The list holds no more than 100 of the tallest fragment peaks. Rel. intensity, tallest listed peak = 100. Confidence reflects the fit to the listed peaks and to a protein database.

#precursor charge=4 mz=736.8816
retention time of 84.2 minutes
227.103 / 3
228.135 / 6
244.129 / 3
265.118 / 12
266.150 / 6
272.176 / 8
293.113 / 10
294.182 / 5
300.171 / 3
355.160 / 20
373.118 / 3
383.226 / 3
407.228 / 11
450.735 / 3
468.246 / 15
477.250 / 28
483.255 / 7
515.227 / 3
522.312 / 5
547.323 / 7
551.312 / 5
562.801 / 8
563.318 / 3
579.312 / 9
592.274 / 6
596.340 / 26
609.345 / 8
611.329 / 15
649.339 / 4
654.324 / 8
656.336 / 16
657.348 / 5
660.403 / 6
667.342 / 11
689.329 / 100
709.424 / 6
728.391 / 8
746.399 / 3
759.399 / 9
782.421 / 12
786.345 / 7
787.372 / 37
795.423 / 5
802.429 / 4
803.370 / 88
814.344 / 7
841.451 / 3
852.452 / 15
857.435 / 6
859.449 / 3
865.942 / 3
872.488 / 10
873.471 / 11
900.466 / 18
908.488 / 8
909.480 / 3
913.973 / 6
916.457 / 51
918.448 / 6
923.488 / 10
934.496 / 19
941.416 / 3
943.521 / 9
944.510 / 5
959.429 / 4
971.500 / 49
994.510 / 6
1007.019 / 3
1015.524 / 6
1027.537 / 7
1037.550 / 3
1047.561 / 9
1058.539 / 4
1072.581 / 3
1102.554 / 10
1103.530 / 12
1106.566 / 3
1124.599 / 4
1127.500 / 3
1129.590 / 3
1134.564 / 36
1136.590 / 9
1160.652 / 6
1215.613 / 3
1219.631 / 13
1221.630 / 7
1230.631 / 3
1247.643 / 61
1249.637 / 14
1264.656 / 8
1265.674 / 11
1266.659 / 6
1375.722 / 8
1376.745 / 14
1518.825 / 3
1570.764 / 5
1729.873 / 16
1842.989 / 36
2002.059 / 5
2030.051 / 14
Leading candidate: QRIEEMLAYLKPEQLWINPDC[Carbamidomethyl]GLK, almost certain
Chemical formula: C132H210N34O38S2
Share of listed intensity explained: 57%
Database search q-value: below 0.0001
Neutral mass: 2943.497 Da
Order not shown by the fragments: Q1-E5, P12-Q14, C21-K24
Peak annotations: 477.25: y4; 592.27: y5; 689.33: y6; 803.37: y7; 916.46: y8; 1102.55: y9; 1215.61: y10; 656.34: b5; 787.37: b6; 900.47: b7; 450.74: b7++; 971.50: b8; 1134.56: b9; 1247.64: b10; 1375.72: b11; 1729.87: b14; 1842.99: b15; 786.35: y7-NH3; 1136.59: y19-NH3++; 1230.63: b10-NH3; 728.39: b12-NH3++; 1106.57: a9; 227.10: int PE; 228.14: int IN; 272.18: int LW-CO; 300.17: int LW; 355.16: int PEQ; 373.12: int PDC[Carbamidomethyl]; 468.25: int PEQL; 483.26: int KPEQ; 654.32: int PEQLW

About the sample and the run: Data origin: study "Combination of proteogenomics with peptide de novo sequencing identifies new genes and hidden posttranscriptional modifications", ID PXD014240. In terms of species, the sample is from Sordaria macrospora. Sample conditions: strain: R19027 (wild type); genotype: wild type; genome: PRJNA391581; material: mycelium; time: 7 days; medium: BMM liquid medium; method: trypsin digestion, pH 8. The sample was digested using trypsin.